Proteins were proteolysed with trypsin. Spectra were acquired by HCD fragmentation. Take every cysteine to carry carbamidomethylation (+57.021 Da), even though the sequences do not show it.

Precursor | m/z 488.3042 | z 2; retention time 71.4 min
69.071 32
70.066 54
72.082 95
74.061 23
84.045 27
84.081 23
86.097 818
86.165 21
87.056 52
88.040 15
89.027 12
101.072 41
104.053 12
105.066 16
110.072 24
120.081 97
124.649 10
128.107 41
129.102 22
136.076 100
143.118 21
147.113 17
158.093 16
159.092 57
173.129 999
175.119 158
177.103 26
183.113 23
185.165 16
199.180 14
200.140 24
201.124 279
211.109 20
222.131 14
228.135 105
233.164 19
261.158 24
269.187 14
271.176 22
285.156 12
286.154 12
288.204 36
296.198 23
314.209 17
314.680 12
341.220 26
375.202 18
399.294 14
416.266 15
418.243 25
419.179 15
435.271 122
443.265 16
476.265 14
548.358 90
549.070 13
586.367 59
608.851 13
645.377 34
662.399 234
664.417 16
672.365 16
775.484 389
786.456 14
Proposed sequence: LSLVFQLR
Confidence: 0.95
Not ruled out: nothing close
Modifications: none
Elemental formula: C46H78N12O11
Theoretical neutral mass: 974.5913 Da
Share of listed intensity explained: 72%
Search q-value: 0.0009
Measured neutral mass: 974.594 Da
Order taken from the database: L1-S2, V4-F5
Identified fragments: 175.119 = y1 | 288.204 = y2 | 416.266 = y3 | 662.399 = y5 | 775.484 = y6 | 201.124 = b2 | 314.209 = b3 | 158.093 = y1-NH3 | 271.176 = y2-NH3 | 645.377 = y5-NH3 | 183.113 = b2-H2O | 296.198 = b3-H2O | 173.129 = a2 | 375.202 = internal VFQ | 72.082 = imm(V) | 84.045 = imm(Q-NH3) | 86.097 = imm(L/I) | 101.072 = imm(Q) | 120.081 = imm(F)